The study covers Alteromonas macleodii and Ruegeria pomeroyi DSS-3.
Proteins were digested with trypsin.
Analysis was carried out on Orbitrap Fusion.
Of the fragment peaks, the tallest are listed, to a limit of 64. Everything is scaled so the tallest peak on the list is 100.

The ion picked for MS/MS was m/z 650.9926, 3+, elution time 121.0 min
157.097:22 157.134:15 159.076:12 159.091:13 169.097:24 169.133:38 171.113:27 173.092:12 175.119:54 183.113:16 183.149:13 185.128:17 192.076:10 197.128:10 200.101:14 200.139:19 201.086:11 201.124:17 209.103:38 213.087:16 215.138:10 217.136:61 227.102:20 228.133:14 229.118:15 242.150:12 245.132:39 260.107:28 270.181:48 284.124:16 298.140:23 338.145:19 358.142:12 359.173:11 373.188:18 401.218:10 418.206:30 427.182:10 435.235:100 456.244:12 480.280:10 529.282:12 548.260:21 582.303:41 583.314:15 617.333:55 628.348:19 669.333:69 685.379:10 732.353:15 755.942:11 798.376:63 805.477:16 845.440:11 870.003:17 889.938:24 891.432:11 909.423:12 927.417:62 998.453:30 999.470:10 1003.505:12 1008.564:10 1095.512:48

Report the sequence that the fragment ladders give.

Precursor (3+) at m/z 650.9926: neutral mass 1949.956 Da.

The y ladder begins at 19.018 (water plus a proton) and is read from the C-terminus:
y1 175.119: +156.101 = R
y3 435.235: +260.116 = a gap that fits L/I + M(+15.99), or P + Y (order open)
y4 582.303: +147.068 = F
y5 669.333: +87.030 = S
y6 798.376: +129.043 = E
y7 927.417: +129.041 = E
y8 998.453: +71.036 = A
y9 1095.512: +97.059 = P
From the end of the y ladder to the whole peptide (MH+): 855.45 = an unread stretch

Reading the b ions from the N-terminus, with a proton (1.007) as the start:
b 157.097: +156.090 = a gap that fits R, or G + V (order open)
b 270.181: +113.084 = L/I
b 401.218: +131.037 = M
b 529.282: +128.064 = Q
b 628.348: +99.066 = V

From b 628.348, y 1095.512 and the neutral mass: 228.11 = a gap that fits D + L/I, or E + V, or M + P (order open)

Combined: [156.090 Da]LMQV[228.11 Da]PAEESF[260.116 Da]R. These steps give only the mass of each gap. I and L are not distinguished.

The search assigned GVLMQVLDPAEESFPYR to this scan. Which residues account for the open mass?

156.090: GV, 156.090 by calculation
228.11: LD, 228.111 by calculation
260.116: PY, 260.116 by calculation
Total: 1949.956 Da calculated, 1949.956 Da from the precursor.

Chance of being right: 0.99
Peak labels:
435.235  y3
669.333  y5
798.376  y6
927.417  y7
217.136  internal LM-CO
175.119  y1
1095.512  y9
270.181  b3
582.303  y4
245.132  internal LM
418.206  y3-NH3
998.453  y8
260.107  internal MQ
169.097  internal PA
298.140  internal PAE
157.097  b2
548.260  y9(2+)
628.348  b6
200.139  internal QV-CO
373.188  internal LMQ
201.124  internal LD-CO
284.124  internal DPA
213.087  internal DP
229.118  internal LD
228.133  internal QV
173.092  internal AE-CO
456.244  internal QVLD
529.282  b5
359.173  internal MQV
201.086  internal AE
401.218  b4
427.182  internal PAEE